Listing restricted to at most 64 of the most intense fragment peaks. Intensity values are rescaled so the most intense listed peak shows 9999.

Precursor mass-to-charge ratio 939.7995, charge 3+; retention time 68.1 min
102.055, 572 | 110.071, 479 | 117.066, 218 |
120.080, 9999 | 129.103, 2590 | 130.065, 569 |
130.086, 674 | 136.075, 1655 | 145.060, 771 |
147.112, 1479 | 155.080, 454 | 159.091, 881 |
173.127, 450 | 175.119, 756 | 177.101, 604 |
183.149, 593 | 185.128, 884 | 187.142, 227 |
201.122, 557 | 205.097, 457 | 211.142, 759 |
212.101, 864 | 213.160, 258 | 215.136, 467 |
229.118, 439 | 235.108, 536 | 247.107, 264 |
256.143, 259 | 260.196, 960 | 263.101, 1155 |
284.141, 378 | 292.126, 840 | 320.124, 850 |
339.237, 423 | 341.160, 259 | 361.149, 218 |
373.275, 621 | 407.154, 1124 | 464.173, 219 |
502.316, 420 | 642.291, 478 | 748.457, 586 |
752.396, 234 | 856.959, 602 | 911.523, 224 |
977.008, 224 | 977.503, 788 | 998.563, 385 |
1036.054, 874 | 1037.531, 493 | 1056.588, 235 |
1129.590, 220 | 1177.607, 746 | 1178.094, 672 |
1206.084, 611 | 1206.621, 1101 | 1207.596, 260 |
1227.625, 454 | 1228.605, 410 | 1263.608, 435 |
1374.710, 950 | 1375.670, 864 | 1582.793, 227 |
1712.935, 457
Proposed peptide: SGFDGPWTQEPLKFDNSYFVELLK (prob. 99%)
Chemical formula: C133H189N29O39
Calculated mass: 2816.3697 Da
Error: +2.5 ppm
Intensity explained: 74%
Neutral mass: 2816.377 Da
Order taken from the database: S1-G2, P6-W7, T8-E10, P11-K13, D15-N16, F19-V20
Fragment annotation:
102.055, 572 "imm E" | 110.071, 479 "unassigned" | 117.066, 218 "a2+" |
120.080, 9999 "imm F" | 129.103, 2590 "y1-H2O+" | 130.065, 569 "unassigned" |
130.086, 674 "y1-NH3+" | 136.075, 1655 "imm Y" | 145.060, 771 "b2+" |
147.112, 1479 "y1+" | 155.080, 454 "int GP" | 159.091, 881 "imm W" |
173.127, 450 "unassigned" | 175.119, 756 "unassigned" | 177.101, 604 "int GF-CO" |
183.149, 593 "int PL-CO" | 185.128, 884 "unassigned" | 187.142, 227 "y3++" |
201.122, 557 "int VE-CO" | 205.097, 457 "int GF" | 211.142, 759 "int PL" |
212.101, 864 "unassigned" | 213.160, 258 "unassigned" | 215.136, 467 "unassigned" |
229.118, 439 "int VE" | 235.108, 536 "int FD-CO" | 247.107, 264 "unassigned" |
256.143, 259 "unassigned" | 260.196, 960 "y2+" | 263.101, 1155 "int FD" |
284.141, 378 "unassigned" | 292.126, 840 "b3+" | 320.124, 850 "int GFD" |
339.237, 423 "int PLK" | 341.160, 259 "int GPW" | 361.149, 218 "unassigned" |
373.275, 621 "y3+" | 407.154, 1124 "b4+" | 464.173, 219 "b5+" |
502.316, 420 "y4+" | 642.291, 478 "unassigned" | 748.457, 586 "y6+" |
752.396, 234 "unassigned" | 856.959, 602 "y14++" | 911.523, 224 "y7+" |
977.008, 224 "y16-NH3++" | 977.503, 788 "unassigned" | 998.563, 385 "y8+" |
1036.054, 874 "y17++" | 1037.531, 493 "unassigned" | 1056.588, 235 "unassigned" |
1129.590, 220 "unassigned" | 1177.607, 746 "y19++" | 1178.094, 672 "unassigned" |
1206.084, 611 "unassigned" | 1206.621, 1101 "unassigned" | 1207.596, 260 "unassigned" |
1227.625, 454 "y10+" | 1228.605, 410 "unassigned" | 1263.608, 435 "y21++" |
1374.710, 950 "y11+" | 1375.670, 864 "unassigned" | 1582.793, 227 "unassigned" |
1712.935, 457 "y14+"

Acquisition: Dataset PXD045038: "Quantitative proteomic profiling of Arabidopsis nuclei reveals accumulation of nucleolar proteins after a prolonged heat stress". The origin of the sample is Arabidopsis thaliana. The study asks how heat stress changes the nuclear proteome of Arabidopsis seedlings. Nuclei were isolated from 15-day-old Col-0 seedlings at 22 °C, after 37 °C for 4 h or 24 h, and after 24 h recovery at 22 °C, with three biological replicates each, and analysed by label-free quantification. The sample: strain: Col-0; material: seedling nuclei; time: 15-day-old seedlings; medium: MS medium with 1% sucrose; extract: nuclear protein extract. Proteolysis: trypsin. The data come from Q Exactive Plus.